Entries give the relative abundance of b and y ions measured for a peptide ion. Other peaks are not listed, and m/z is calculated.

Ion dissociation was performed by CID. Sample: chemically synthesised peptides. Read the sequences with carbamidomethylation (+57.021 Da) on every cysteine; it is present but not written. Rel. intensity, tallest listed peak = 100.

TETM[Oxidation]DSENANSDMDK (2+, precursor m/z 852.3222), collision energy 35
262.140=3 [y2]
332.145=7 [b3]
393.180=6 [y3]
479.181=4 [b4]
508.207=6 [y4]
594.208=4 [b5]
595.239=12 [y5]
613.236=1 [y11++]
681.240=2 [b6]
686.753=3 [y12++]
709.282=19 [y6]
737.277=100 [y13++]
780.319=11 [y7]
801.798=21 [y14++]
810.282=7 [b7]
894.362=16 [y8]
924.325=2 [b8]
995.362=8 [b9]
1023.405=12 [y9]
1109.405=7 [b10]
1110.437=18 [y10]
1196.437=3 [b11]
1225.464=19 [y11]
1311.464=7 [b12]
1372.499=17 [y12]
1442.505=6 [b13]
1473.547=13 [y13]
1557.532=10 [b14]

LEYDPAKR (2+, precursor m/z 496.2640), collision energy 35
175.119=5 [y1]
236.156=12 [y4++]
243.134=47 [b2]
293.669=1 [y5++]
303.214=1 [y2]
374.251=8 [y3]
375.201=73 [y6++]
406.197=5 [b3]
439.722=29 [y7++]
471.304=100 [y4]
521.224=19 [b4]
586.331=22 [y5]
689.314=3 [b6]
749.394=90 [y6]
817.409=3 [b7]
878.437=6 [y7]

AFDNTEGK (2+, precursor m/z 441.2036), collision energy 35
147.113=2 [y1]
204.134=6 [y2]
219.113=26 [b2]
274.637=6 [y5++]
332.151=3 [y6++]
333.177=3 [y3]
334.140=5 [b3]
405.685=11 [y7++]
434.225=36 [y4]
448.183=2 [b4]
548.267=9 [y5]
549.230=10 [b5]
663.294=100 [y6]
678.273=4 [b6]
810.363=3 [y7]

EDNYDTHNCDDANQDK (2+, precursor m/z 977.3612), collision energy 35
359.120=3 [b3]
390.198=5 [y3]
504.241=50 [y4]
522.183=12 [b4]
575.278=61 [y5]
608.736=24 [y10++]
637.210=8 [b5]
659.260=31 [y11++]
690.305=47 [y6]
716.773=16 [y12++]
782.766=11 [b13++]
798.305=7 [y13++]
805.332=16 [y7]
846.795=16 [b14++]
855.326=100 [y14++]
875.317=39 [b7]
965.363=31 [y8]
989.360=5 [b8]
1079.406=53 [y9]
1149.390=5 [b9]
1216.465=66 [y10]
1264.417=12 [b10]
1317.512=53 [y11]
1379.444=61 [b11]
1432.539=5 [y12]
1450.481=5 [b12]
1564.524=18 [b13]
1692.583=14 [b14]
1807.610=3 [b15]

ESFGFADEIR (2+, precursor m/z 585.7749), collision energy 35
175.119=4 [y1]
217.082=2 [b2]
288.203=9 [y2]
302.158=1 [y5++]
364.150=2 [b3]
375.693=3 [y6++]
404.203=6 [y7++]
417.246=14 [y3]
421.172=2 [b4]
477.738=24 [y8++]
521.254=3 [y9++]
532.273=35 [y4]
568.240=19 [b5]
603.310=100 [y5]
639.277=2 [b6]
750.378=19 [y6]
754.304=11 [b7]
807.400=22 [y7]
883.347=2 [b8]
954.468=8 [y8]
996.431=3 [b9]
1041.500=3 [y9]

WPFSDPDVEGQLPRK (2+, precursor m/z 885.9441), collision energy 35
284.139=1 [b2]
400.267=5 [y3]
414.240=2 [y7++]
431.208=6 [b3]
463.775=1 [y8++]
513.351=3 [y4]
518.240=1 [b4]
569.814=14 [y10++]
627.328=2 [y11++]
633.267=42 [b5]
641.409=2 [y5]
670.844=3 [y12++]
698.431=13 [y6]
730.320=2 [b6]
744.378=15 [y13++]
792.904=22 [y14++]
812.891=8 [b14++]
827.473=10 [y7]
845.346=11 [b7]
926.542=19 [y8]
944.415=2 [b8]
1041.569=4 [y9]
1073.457=5 [b9]
1138.621=100 [y10]
1253.648=7 [y11]
1258.537=2 [b11]
1340.680=11 [y12]
1371.622=3 [b12]
1487.749=7 [y13]

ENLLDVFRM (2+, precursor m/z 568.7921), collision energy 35
244.093=23 [b2]
276.652=15 [y4++]
306.159=31 [y2]
357.177=15 [b3]
447.249=31 [y7++]
453.228=92 [y3]
470.261=23 [b4]
494.267=92 [b8++]
504.271=46 [y8++]
552.296=69 [y4]
667.323=100 [y5]
684.356=23 [b6]
780.407=54 [y6]
831.425=8 [b7]
893.491=31 [y7]
987.526=15 [b8]

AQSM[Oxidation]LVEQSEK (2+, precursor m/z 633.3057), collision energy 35
200.103=15 [b2]
276.155=3 [y2]
287.135=4 [b3]
363.187=19 [y3]
434.170=5 [b4]
491.246=20 [y4]
533.758=23 [y9++]
547.254=14 [b5]
597.787=7 [y10++]
620.289=58 [y5]
646.323=15 [b6]
719.357=34 [y6]
775.365=12 [b7]
832.441=24 [y7]
903.424=9 [b8]
979.477=18 [y8]
990.456=3 [b9]
1066.509=100 [y9]
1119.499=7 [b10]